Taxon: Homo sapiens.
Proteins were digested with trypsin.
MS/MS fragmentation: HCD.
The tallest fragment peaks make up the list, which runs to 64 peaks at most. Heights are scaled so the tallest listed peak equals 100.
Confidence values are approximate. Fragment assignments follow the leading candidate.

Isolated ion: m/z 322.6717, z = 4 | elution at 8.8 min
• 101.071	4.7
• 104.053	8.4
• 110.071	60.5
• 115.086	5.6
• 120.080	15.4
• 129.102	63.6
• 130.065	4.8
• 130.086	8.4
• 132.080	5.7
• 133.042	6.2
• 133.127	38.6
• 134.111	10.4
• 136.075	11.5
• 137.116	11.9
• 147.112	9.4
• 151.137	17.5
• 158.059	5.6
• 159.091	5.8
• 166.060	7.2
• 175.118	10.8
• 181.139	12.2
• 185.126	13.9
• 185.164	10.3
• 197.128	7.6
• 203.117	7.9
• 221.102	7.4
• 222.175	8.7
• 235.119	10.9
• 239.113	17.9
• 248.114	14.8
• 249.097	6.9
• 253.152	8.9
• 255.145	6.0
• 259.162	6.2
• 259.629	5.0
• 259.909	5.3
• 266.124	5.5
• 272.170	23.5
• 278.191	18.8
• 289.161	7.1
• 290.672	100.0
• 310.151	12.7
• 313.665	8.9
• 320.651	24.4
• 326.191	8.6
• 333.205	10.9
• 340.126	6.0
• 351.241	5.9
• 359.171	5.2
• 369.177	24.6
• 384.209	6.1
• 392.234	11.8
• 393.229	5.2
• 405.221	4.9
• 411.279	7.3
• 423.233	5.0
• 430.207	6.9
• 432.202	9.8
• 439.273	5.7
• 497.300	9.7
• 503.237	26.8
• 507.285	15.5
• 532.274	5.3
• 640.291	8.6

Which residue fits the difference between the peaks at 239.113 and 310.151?
Measured gap 71.038 versus residue mass 71.037: a match to alanine (A).

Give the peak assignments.
175.12: y1 +R
272.17: y2 +P
432.20: y3 +C[Carbamidomethyl]
503.24: y4 +A
640.29: y5 +H
320.65: y5^2+
369.18: y6^2+ +P
384.21: y10^3+
239.11: b2 +HT
310.15: b3 +A
423.23: b4 +L
255.15: y2-NH3
221.10: b2-H2O
405.22: b4-H2O
203.12: b4-H2O^2+
110.07: imm(H)
133.04: imm(C(cam))

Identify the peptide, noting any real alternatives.
- HTALKPHAC[Carbamidomethyl]PR: 0.99

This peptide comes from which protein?
Flt3-interacting zinc finger protein 1 (FIZ1, Q96SL8), residues 45 to 55.

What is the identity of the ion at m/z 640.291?
At m/z 640.291 the ion is y5, which denotes the last 5 residues (HACPR), charge 1+.